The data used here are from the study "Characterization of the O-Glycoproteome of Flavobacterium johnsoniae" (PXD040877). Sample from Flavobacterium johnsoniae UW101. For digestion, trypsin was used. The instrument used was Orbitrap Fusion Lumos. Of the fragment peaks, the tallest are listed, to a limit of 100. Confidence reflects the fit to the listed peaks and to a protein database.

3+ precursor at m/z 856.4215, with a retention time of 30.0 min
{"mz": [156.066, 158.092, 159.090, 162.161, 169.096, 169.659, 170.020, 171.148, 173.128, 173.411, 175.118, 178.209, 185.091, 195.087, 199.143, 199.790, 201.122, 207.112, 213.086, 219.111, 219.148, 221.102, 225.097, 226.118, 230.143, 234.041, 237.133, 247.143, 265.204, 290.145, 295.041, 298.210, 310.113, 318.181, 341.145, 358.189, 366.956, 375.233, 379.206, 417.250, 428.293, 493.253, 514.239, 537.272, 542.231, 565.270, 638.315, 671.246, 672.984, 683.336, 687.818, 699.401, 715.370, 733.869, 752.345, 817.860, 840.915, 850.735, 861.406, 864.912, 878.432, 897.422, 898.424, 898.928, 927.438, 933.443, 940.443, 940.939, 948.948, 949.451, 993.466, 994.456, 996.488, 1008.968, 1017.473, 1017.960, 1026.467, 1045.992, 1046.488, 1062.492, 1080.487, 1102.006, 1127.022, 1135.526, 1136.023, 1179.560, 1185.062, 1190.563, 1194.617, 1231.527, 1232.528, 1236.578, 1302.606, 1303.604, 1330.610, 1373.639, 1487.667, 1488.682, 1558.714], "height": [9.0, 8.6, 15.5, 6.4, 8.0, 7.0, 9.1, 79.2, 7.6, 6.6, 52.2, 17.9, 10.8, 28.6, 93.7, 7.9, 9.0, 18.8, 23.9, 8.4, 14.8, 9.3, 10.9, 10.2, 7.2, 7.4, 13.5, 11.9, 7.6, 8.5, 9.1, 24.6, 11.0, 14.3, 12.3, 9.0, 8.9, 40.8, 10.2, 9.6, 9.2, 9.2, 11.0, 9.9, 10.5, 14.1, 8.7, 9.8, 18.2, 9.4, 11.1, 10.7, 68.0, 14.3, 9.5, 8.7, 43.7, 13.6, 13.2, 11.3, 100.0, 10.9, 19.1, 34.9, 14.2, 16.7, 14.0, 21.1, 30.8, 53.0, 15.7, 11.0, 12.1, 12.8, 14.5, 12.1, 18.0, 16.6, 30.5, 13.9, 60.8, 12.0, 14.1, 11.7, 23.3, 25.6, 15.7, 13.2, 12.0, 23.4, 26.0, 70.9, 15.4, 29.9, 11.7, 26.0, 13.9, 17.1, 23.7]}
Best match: VVVFAADHGIANHGVSDYPQDVTR
Probability: 99%
Competing matches: -
PTMs: none | Elemental formula: C113H171N33O36 | Precursor error: -5.4 ppm | Share of listed intensity explained: 54% | Residues the ladder does not order: F4-A5, A6-D7, G9-I10, P19-D21, V22-T23
Ion assignments:
158.09,y1-NH3
171.15,a2
173.13,int(VT-CO)
175.12,y1
195.09,int(HG)
199.14,b2
201.12,int(VT)
219.11,int(FA)
219.15,int(VF-CO)
226.12,int(PQ)
247.14,int(VF)
298.21,b3
310.11,int(DHG)
318.18,int(VFA)
341.15,int(PQD)
358.19,y6^2+
375.23,y3
379.21,int(HGIA)
417.25,int(VVFA)
715.37,y6
861.41,y7-NH3
864.91,y16^2+
878.43,y7
933.44,y17^2+
993.47,y8
1017.47,y19-H2O^2+
1017.96,y19-NH3^2+
1026.47,y19^2+
1080.49,y9
1127.02,y21-NH3^2+
1135.53,y21^2+
1136.02,y21^2+ isotope
1179.56,y10
1185.06,y22^2+
1194.62,b12
1236.58,y11
1373.64,y12
1487.67,y13
1488.68,y13 isotope
1558.71,y14